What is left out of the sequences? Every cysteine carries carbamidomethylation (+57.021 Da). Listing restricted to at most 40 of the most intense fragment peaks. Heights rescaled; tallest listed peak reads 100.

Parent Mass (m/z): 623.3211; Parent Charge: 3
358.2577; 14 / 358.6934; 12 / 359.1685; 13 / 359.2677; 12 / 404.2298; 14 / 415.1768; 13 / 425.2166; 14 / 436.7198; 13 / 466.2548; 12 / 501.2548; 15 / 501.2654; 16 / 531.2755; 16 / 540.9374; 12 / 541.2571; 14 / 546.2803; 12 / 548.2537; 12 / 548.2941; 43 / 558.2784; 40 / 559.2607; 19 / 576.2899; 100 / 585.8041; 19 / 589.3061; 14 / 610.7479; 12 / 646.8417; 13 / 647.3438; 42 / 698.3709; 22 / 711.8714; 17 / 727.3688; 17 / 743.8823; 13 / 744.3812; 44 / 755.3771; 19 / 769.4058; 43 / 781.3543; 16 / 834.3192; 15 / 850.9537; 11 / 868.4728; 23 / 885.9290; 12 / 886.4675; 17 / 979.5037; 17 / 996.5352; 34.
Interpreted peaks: 404.2298 is y3 | 425.2166 is int(PAQQ) | 436.7198 is b9++ | 548.2941 is a6 | 558.2784 is b6-H2O | 559.2607 is b6-NH3 | 576.2899 is b6 | 585.8041 is b12++ | 646.8417 is y11++ | 698.3709 is y5 | 744.3812 is b8 | 769.4058 is y6 | 868.4728 is y7 | 979.5037 is y8-NH3 | 996.5352 is y8
Likeliest peptide: QHGGPVPAQQVAFFWAK, probability 0.90
Formula: C89H126N24O21; Theoretical neutral mass: 1866.9529 Da; Mass error: -6.1 ppm; Bonds covered: 7 of 16

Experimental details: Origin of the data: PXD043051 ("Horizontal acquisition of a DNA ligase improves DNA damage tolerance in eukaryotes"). The specimen is from Adineta vaga. Sample conditions: material: whole animal soluble protein extract. Peptides were produced with trypsin as the protease. Instrument: timsTOF Pro.